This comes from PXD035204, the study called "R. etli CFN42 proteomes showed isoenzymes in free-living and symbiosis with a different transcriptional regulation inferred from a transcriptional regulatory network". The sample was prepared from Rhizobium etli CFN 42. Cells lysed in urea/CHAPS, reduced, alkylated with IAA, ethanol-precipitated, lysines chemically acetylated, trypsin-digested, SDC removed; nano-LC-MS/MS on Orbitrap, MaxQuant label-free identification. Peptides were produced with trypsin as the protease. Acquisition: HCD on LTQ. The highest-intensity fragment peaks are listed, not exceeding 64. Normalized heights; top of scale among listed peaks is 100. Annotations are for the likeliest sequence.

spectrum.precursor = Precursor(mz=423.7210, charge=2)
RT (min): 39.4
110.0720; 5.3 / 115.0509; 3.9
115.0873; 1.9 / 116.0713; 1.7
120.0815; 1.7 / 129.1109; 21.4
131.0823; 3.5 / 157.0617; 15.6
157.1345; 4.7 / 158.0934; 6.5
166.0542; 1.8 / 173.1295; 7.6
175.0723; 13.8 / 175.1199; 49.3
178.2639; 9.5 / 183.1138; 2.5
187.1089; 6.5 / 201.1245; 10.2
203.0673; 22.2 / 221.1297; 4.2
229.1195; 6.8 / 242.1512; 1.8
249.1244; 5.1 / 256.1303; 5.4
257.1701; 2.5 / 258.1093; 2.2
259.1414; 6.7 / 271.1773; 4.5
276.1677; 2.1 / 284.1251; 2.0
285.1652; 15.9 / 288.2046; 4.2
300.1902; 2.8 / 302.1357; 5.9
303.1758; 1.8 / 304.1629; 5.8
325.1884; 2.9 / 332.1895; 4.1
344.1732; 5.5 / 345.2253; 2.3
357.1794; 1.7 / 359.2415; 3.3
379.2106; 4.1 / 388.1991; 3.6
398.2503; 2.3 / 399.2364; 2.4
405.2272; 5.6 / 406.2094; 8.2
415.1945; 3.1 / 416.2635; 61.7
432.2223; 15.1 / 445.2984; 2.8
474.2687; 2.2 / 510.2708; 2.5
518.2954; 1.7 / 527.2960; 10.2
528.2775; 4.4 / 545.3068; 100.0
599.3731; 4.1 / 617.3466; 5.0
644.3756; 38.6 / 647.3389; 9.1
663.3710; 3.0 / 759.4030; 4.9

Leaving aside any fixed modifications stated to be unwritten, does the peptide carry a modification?
No, nothing to report.

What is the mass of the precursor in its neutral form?
845.427 Da, where the mass equals 2 times (m/z − 1.00728).

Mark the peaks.
175.1199 (y1); 288.2046 (y2); 359.2415 (y3); 416.2635 (y4); 545.3068 (y5); 644.3756 (y6); 759.4030 (y7); 203.0673 (b2); 302.1357 (b3); 158.0934 (y1-NH3); 271.1773 (y2-NH3); 398.2503 (y4-H2O); 399.2364 (y4-NH3); 527.2960 (y5-H2O); 528.2775 (y5-NH3); 284.1251 (b3-H2O); 175.0723 (a2); 201.1245 (internal-VE-CO); 229.1195 (internal-VE); 242.1512 (internal-GAI); 258.1093 (internal-EGA); 357.1794 (internal-VEGA)

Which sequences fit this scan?
SDVEGAIR (confidence 99%)

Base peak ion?
The peak at m/z 545.3068 is assigned to y5, which represents the last 5 residues (EGAIR), charge 1+.